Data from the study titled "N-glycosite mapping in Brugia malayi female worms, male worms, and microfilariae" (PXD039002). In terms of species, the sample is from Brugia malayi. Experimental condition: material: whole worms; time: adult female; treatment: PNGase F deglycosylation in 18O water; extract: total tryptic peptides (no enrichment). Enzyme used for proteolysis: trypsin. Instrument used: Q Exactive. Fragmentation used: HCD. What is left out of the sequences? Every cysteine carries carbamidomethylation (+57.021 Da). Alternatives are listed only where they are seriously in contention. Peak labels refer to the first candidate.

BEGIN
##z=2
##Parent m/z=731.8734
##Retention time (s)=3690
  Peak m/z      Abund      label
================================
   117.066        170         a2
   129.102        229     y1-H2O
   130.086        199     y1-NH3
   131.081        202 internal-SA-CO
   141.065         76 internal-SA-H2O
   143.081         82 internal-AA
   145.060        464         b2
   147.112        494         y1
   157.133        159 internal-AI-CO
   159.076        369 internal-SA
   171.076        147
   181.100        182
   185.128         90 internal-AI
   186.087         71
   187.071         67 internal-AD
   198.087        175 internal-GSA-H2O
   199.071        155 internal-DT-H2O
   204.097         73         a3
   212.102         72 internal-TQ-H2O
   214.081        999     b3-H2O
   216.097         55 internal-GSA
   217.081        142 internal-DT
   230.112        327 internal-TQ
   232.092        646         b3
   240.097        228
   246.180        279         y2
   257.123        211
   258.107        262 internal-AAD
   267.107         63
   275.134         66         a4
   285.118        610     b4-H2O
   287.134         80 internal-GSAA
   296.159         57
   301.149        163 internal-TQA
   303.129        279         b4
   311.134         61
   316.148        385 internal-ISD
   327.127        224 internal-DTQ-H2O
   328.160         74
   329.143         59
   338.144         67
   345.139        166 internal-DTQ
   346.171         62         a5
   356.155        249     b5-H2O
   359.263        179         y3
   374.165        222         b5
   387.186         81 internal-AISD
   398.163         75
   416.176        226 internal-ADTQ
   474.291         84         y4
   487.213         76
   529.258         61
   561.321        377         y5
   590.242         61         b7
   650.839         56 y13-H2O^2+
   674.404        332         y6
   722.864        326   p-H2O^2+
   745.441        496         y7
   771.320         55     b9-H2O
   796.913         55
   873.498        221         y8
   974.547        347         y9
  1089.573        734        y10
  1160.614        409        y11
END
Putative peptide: SGSAADTQAISDIVK (confidence 0.99)
Molecular formula: C60H103N17O25
Calculated monoisotopic mass: 1461.7311 Da
Mass error: +0.8 ppm
Matched intensity: 89%
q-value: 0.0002
Source protein: Proteasome subunit beta (Bma-pbs-1, A0A1P6BLH3)
Protein positions: 64-78
Organism: Brugia malayi